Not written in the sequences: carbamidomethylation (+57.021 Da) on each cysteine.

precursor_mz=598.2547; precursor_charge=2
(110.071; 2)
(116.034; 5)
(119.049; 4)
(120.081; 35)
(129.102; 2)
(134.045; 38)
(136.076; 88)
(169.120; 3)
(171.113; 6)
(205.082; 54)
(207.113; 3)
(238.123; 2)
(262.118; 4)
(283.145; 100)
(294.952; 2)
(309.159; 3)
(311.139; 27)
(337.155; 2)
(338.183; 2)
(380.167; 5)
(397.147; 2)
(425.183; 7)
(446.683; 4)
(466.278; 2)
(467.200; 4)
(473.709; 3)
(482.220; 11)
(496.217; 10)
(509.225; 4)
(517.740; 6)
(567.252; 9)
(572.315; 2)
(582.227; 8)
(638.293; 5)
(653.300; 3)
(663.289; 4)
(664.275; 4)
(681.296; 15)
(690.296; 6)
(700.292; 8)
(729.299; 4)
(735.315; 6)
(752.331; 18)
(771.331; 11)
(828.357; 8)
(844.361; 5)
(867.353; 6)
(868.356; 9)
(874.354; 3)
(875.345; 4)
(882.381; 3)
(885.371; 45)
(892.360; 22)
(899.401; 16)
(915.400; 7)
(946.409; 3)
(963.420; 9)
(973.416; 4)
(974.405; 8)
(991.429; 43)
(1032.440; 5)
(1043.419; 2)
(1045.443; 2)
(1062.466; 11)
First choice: YFNAGHSDVAD
Confidence: 99%
Chemical formula: C52H70N14O19
Precursor mass error: +0.6 ppm
Bonds covered: 8 of 10
Species: Homo sapiens
Precursor neutral mass: 1194.495 Da
Interpreted peaks: immonium H = 110.07; y1-H2O = 116.03; immonium F = 120.08; y1 = 134.05; immonium Y = 136.08; int. VA = 171.11; y2 = 205.08; int. FN = 262.12; a2 = 283.15; b2 = 311.14; b7-H2O++ = 380.17; int. GHSD = 397.15; b3 = 425.18; b8++ = 446.68; b4 = 496.22; b6 = 690.30; y7 = 700.29; y8 = 771.33; y9-H2O = 867.35; b8-H2O = 874.35; y9 = 885.37; b8 = 892.36; b9-H2O = 973.42; b9-NH3 = 974.41; b9 = 991.43; y10 = 1032.44; b10-NH3 = 1045.44; b10 = 1062.47

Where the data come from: Source organism: Homo sapiens. Acquired with HCD fragmentation.